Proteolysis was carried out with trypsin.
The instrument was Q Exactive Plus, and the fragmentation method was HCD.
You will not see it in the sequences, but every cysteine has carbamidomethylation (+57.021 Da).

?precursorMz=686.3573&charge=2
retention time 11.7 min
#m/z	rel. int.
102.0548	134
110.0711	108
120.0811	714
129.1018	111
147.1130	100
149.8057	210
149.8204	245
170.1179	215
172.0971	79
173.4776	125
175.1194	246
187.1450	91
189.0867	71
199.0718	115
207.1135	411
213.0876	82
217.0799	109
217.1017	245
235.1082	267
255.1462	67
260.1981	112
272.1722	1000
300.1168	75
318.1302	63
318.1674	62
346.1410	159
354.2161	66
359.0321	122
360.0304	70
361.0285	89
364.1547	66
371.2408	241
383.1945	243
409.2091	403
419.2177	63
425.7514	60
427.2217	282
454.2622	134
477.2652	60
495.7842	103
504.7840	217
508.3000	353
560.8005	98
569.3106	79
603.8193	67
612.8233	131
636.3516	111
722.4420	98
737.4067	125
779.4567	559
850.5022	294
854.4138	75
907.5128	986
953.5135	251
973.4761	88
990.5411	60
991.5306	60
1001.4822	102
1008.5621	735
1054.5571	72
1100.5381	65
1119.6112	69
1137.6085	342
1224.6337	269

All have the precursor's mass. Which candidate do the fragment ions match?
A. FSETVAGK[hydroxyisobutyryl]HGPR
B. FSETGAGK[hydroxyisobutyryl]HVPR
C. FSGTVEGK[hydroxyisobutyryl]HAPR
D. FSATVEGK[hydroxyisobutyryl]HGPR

Option B. Matches (b and y ions) = 14 for A, 20 for B, 8 for C and 9 for D.

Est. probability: 90%
Fragment annotation: 272.1722 = y2, 907.5128 = y8, 1008.5621 = y9, 120.0811 = imm F, 779.4567 = y6, 207.1135 = a2, 508.3000 = y4, 1137.6085 = y10, 850.5022 = y7, 1224.6337 = y11, 235.1082 = b2, 175.1194 = y1, 371.2408 = y3, 504.7840 = y9++, 346.1410 = b3-H2O, 102.0548 = imm E, 454.2622 = y8++, 612.8233 = y11++, 110.0711 = imm H, 495.7842 = y9-H2O++, 1001.4822 = b9, 722.4420 = y5, 560.8005 = y10-NH3++, 973.4761 = a9, 569.3106 = y10++, 1119.6112 = y10-H2O, 255.1462 = y2-NH3, 603.8193 = y11-H2O++, 364.1547 = b3, 354.2161 = y3-NH3, 1100.5381 = b10, 318.1302 = internal SET, 991.5306 = y9-NH3, 990.5411 = y9-H2O, 425.7514 = y7++